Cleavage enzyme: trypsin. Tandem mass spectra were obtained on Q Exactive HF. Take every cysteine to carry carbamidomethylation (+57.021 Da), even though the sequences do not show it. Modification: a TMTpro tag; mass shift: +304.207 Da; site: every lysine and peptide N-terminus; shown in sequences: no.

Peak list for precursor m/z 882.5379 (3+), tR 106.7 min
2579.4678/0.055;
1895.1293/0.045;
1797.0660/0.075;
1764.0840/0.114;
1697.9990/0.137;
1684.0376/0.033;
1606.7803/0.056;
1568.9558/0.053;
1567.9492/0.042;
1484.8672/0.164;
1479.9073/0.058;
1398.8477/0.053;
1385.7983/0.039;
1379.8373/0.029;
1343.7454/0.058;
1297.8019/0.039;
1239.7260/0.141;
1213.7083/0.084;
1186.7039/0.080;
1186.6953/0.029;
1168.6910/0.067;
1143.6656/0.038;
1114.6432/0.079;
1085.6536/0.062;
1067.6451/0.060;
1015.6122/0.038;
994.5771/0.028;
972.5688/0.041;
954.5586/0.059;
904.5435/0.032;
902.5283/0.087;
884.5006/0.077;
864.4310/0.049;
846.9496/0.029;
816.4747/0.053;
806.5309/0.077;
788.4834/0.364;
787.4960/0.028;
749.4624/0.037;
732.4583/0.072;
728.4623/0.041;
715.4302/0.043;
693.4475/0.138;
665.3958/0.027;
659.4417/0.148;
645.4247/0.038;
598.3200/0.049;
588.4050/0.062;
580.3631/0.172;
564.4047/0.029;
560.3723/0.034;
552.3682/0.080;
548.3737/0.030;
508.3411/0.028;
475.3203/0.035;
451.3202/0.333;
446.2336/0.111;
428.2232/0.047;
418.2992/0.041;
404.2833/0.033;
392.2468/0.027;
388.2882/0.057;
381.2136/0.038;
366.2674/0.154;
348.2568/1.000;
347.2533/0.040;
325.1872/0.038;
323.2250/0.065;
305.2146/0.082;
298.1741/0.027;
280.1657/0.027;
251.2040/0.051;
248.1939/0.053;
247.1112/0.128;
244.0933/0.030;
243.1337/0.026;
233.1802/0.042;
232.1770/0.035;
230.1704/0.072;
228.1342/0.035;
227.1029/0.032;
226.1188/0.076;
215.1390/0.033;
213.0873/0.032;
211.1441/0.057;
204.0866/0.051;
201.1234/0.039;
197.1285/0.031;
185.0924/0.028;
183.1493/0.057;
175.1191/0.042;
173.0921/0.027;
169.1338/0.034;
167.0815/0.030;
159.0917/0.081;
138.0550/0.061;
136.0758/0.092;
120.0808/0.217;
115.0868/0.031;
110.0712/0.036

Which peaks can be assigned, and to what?
451.3202 → y1
580.3631 → y2
693.4475 → y3
806.5309 → y4
560.3723 → b3
659.4417 → b4
788.4834 → b5
972.5688 → b7
1085.6536 → b8
1186.7039 → b9
1385.7983 → b11
1484.8672 → b12
954.5586 → b7-H2O
1067.6451 → b8-H2O
1168.6910 → b9-H2O
1239.7260 → b10-H2O
348.2568 → a1
167.0815 → internal-PS-H2O
173.0921 → internal-TA
185.0924 → internal-PS
197.1285 → internal-LT-H2O
201.1234 → internal-SL
215.1390 → internal-LT
227.1029 → internal-EP
228.1342 → internal-QV
243.1337 → internal-LE
280.1657 → internal-PSL-H2O
298.1741 → internal-PSL
598.3200 → internal-PSLTAQ
305.2146 → cleaved tag

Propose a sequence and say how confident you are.
ALAVEPSLTAQVLELLLEK
Match confidence: 98%

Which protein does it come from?
Maestro heat-like repeat family member 1 (Mroh1, A0A0G2JV05), residues 1151 to 1169.

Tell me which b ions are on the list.
b3, b4, b5, b7, b8, b9, b11 and b12.